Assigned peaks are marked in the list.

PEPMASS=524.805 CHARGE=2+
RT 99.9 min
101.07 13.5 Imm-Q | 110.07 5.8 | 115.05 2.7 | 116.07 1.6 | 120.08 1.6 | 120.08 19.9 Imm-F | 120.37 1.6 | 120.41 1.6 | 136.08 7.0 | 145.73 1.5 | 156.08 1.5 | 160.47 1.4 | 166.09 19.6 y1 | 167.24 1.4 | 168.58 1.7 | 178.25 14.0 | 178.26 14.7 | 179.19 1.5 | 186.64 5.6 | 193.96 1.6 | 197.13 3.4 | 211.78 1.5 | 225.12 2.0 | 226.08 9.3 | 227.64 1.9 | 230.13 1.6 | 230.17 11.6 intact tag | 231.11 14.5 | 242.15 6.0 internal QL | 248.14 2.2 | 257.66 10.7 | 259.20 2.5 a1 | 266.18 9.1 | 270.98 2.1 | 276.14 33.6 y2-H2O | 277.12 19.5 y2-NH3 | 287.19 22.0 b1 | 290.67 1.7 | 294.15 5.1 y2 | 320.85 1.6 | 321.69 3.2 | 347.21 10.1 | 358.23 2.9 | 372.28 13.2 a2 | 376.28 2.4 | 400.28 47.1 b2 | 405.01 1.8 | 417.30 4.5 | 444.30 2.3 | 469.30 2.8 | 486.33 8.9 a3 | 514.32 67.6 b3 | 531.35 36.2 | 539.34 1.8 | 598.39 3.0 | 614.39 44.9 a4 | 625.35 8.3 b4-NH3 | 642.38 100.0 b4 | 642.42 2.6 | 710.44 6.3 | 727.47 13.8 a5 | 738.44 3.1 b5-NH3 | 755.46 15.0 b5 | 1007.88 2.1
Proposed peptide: (+229.16)-GLNQLQF (prob. 0.99)
PTMs: a TMT 6/10/11-plex tag on the N-terminus
Chemical formula: C45[13C]4H78N11[15N]O13
Calculated monoisotopic mass: 1047.5916 Da
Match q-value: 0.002
Source protein: Phosphoesterase RecJ domain protein (Dhaf_3674, B8FR04)
Position in protein: 210-216
Protein's organism: Desulfitobacterium hafniense
Observed mass: 1047.595 Da
Specificity: one end was not made by the enzyme
Order not shown by the fragments: none

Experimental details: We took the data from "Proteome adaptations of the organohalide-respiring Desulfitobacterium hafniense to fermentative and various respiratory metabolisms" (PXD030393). The biological source of the sample is Desulfitobacterium hafniense DCB-2. Recorded for this sample: strain: DCB-2; material: cells; extract: OFF-Gel peptide fraction; fraction: 04. Cleaved with trypsin. Peptides were fragmented with HCD and the spectra were recorded on Orbitrap Fusion Lumos.